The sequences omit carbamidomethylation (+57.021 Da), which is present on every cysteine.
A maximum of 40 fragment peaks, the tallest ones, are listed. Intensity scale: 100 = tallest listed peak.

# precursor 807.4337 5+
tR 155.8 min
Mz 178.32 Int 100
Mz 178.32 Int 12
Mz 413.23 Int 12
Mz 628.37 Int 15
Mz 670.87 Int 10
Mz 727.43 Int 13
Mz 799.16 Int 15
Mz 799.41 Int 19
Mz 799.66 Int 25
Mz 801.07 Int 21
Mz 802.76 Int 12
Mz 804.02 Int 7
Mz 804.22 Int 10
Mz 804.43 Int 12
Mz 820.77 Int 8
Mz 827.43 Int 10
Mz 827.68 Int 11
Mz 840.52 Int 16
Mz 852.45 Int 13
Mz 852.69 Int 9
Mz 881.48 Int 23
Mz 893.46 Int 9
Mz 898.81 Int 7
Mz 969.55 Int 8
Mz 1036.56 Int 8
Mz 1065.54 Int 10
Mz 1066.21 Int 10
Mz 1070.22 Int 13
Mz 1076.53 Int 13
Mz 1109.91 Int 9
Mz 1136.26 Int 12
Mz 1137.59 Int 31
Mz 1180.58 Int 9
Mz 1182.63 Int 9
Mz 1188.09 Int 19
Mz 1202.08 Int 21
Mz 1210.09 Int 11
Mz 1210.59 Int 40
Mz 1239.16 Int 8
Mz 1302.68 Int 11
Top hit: RGLGDLNVPVTFAGVTFRPGEYIYADNNGVIVSPSPLK (confidence 90%)
Theoretical neutral mass: 4032.1109 Da; Precursor mass error: +5.3 ppm; Share of listed intensity explained: 27%; Backbone bonds with an ion: 10 of 37; Neutral mass: 4032.132 Da; Residues the ladder does not order: R1-V8, P9-A13, G14-F17, R18-G20, E21-Y22, Y24-A25, D26-V30, S33-K38
Matched peaks:
628.37,y6
727.43,y7 +V
840.52,y8 +I
1070.22,y30^3
413.23,b8^2
670.87,b13^2
820.77,b23^3
898.81,b25^3 +YA
881.48,c17^2
1036.56,c20^2 +RPG
1182.63,c22^2 +EY
1239.16,c23^2 +I
804.02,precursor-17^5
804.22,precursor-17^5 iso1
804.43,precursor-17^5 iso2

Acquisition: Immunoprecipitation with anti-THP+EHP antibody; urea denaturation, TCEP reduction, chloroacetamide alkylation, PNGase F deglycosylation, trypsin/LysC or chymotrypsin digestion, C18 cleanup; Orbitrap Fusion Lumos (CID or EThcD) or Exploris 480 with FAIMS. Recorded for this sample: organism: Homo sapiens; method: Orbitrap Fusion Lumos, trypsin digest, EThcD. Digested with trypsin. How were the ions fragmented? By EThcD.